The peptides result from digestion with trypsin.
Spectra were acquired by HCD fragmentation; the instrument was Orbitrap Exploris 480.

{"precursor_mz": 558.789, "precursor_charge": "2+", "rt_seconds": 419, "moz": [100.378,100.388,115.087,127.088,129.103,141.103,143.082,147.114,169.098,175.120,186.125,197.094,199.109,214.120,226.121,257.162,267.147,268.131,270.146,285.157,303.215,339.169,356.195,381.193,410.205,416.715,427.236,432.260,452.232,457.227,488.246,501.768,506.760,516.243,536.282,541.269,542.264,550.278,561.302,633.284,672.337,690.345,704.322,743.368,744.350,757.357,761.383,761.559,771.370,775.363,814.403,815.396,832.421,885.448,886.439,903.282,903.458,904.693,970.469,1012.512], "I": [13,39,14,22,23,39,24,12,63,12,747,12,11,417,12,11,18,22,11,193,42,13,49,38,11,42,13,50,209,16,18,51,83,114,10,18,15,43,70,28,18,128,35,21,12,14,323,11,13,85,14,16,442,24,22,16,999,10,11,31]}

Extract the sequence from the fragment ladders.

The precursor's neutral mass is 1115.563 Da, given m/z 558.789 and charge 2+.

For the y series, read from the C-terminus and start from water plus a proton (19.018):
y1 147.114: +128.096 = K
y2 303.215: +156.101 = R
y3 432.260: +129.045 = E
y4 561.302: +129.042 = E
y5 690.345: +129.043 = E
y6 761.383: +71.038 = A
y7 832.421: +71.038 = A
y8 903.458: +71.037 = A
Remaining mass between the last y ion and MH+: 213.11 = tentatively G + R, or N + V, order unknown

b ladder from the N-terminus, baseline proton = 1.007:
b2 214.120: +213.113 = tentatively G + R, or N + V, order unknown
b3 285.157: +71.037 = A
b4 356.195: +71.038 = A
b5 427.236: +71.041 = A
b ion 970.469: +543.233 = a gap, not read here
Final b -> MH+ less water: 128.09 = K

These steps get as far as <gap 213.113>AAAEEERK, leaving the gaps open.

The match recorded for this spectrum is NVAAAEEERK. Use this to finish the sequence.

213.113 Da is NV, whose residues add up to 213.111.
Total: 1115.557 Da calculated, 1115.563 Da from the precursor.

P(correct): 99%
Fragment ions:
* 903.458 = y(8)
* 186.125 = a(2)
* 832.421 = y(7)
* 214.120 = b(2)
* 761.383 = y(6)
* 452.232 = y(8)²⁺
* 285.157 = b(3)
* 690.345 = y(5)
* 561.302 = y(4)
* 501.768 = y(9)²⁺
* 432.260 = y(3)
* 356.195 = b(4)
* 550.278 = precursor-NH3²⁺
* 416.715 = y(7)²⁺
* 303.215 = y(2)
* 381.193 = y(6)²⁺
* 885.448 = y(8)-H2O
* 143.082 = internal-AA
* 129.103 = y(1)-H2O
* 886.439 = y(8)-NH3
* 268.131 = b(3)-NH3
* 743.368 = y(6)-H2O
* 672.337 = y(5)-H2O
* 267.147 = b(3)-H2O
* 815.396 = y(7)-NH3
* 115.087 = internal-AA-CO
* 814.403 = y(7)-H2O
* 339.169 = b(4)-NH3
* 427.236 = b(5)
* 744.350 = y(6)-NH3
* 147.114 = y(1)
* 197.094 = b(2)-NH3
* 970.469 = b(9)
* 410.205 = b(5)-NH3
* 257.162 = a(3)